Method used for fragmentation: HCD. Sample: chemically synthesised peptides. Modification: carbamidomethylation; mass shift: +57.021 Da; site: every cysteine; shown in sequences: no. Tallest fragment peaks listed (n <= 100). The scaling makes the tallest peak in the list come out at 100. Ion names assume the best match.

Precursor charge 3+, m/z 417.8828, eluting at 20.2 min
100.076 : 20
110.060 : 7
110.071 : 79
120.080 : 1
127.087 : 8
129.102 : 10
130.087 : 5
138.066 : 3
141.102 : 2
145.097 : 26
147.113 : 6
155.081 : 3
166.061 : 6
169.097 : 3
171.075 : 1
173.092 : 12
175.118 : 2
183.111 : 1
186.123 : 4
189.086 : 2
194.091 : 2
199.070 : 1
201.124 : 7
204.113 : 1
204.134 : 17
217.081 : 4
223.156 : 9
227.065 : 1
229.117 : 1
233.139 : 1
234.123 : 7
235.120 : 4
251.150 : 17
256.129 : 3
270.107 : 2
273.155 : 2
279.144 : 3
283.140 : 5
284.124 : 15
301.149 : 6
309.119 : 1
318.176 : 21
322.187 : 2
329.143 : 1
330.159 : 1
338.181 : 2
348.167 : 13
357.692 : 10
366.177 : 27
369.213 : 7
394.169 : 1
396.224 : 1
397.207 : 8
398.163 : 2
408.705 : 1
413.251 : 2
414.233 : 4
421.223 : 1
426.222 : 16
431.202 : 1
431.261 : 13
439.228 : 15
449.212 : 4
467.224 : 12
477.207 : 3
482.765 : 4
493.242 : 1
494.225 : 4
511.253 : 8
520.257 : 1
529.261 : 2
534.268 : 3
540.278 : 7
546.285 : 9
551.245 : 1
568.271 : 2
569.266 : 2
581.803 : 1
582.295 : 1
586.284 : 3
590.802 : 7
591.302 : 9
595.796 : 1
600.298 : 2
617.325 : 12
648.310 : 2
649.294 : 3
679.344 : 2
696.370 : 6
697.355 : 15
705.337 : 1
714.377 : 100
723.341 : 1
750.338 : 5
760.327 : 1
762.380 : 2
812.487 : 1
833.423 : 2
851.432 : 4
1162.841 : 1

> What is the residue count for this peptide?
12 amino acid residues.

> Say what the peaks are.
y1 +K at 147.113 | y2 +G at 204.134 | y3 +N at 318.176 | y4 +I at 431.261 | y5 +D at 546.285 | y6 +A at 617.325 | y7 +P at 714.377 | y7++ at 357.692 | y8 +H at 851.432 | y8++ at 426.222 | y9++ +L at 482.765 | y10++ +D at 540.278 | y11++ +T at 590.802 | b2 +AT at 173.092 | y1-H2O at 129.102 | y1-NH3 at 130.087 | y2-H2O at 186.123 | y3-NH3 at 301.149 | y4-H2O at 413.251 | y4-NH3 at 414.233 | y5-NH3 at 529.261 | y6-NH3 at 600.298 | y7-H2O at 696.370 | y7-NH3 at 697.355 | y8-H2O at 833.423 | b2-H2O at 155.081 | b3-H2O at 270.107 | a2 at 145.097 | internal PA-CO at 141.102 | internal PA at 169.097 | internal TD-CO at 189.086 | internal TD-H2O at 199.070 | internal DL-CO at 201.124 | internal TD at 217.081 | internal LH-CO at 223.156 | internal DL at 229.117 | internal HP at 235.120 | internal LH at 251.150 | internal PAD at 284.124 | internal DLH at 366.177 | internal PADI at 397.207 | internal TDLH at 467.224 | internal PADIN at 511.253 | internal PADING at 568.271 | immonium H at 110.071 | y11++ M+1 at 591.302

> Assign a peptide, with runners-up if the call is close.
ATDLHPADINGK
Conf.: very high

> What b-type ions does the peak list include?
b2.

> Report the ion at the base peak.
The peak at m/z 714.377 is y7: the last 7 residues (PADINGK), charge 1+.

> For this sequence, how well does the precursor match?
The error is +0.8 ppm, given a calculated m/z of 417.8824.